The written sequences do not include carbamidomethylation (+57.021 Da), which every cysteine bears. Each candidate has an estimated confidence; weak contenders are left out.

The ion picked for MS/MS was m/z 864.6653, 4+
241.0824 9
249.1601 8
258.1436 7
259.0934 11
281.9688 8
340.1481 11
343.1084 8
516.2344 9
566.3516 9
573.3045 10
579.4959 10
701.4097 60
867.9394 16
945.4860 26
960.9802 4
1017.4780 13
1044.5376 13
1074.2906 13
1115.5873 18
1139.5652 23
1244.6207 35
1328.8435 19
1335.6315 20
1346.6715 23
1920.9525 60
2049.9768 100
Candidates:
1. LGLDETYTGVEEVEGEFELTEAVEDGPRPFK (0.90)
Mods: none | Molecular formula: C153H231N35O56 | Precursor mass error: +0.5 ppm | Protein: Large ribosomal subunit protein uL18 (RPL5, Q5AGZ7) | Taxon: Candida albicans | Order not fixed by the main ion series: L1-E11, E12-V13, G15-E16, F17-T20, E24-D25, G26-K31
Peaks accounted for: 701.4097 [y6] | 945.4860 [y8] | 1044.5376 [y9] | 1115.5873 [y10] | 1244.6207 [y11] | 867.9394 [y15(2+)] | 1920.9525 [y17] | 960.9802 [y17(2+)] | 2049.9768 [y18] | 1139.5652 [y20(2+)] | 241.0824 [int(EE-H2O)] | 258.1436 [int(TGV)] | 259.0934 [int(EE)]

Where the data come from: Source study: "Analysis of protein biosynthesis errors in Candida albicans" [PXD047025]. The biological material was derived from Candida albicans. The study develops mass spectrometry and bioinformatics pipelines to detect low-level amino acid misincorporation across the Candida albicans proteome. It compares a wild-type strain with an engineered strain that misincorporates leucine at high levels at CUG codons. Each lysate was split into 8 gel fractions, and the fractions were reinjected using exclusion lists. Sample conditions: strain: T0; genotype: wild type; material: cells; medium: YPD; time: exponential phase (OD 1.0-1.5). The protease here was trypsin. Acquired on Q Exactive.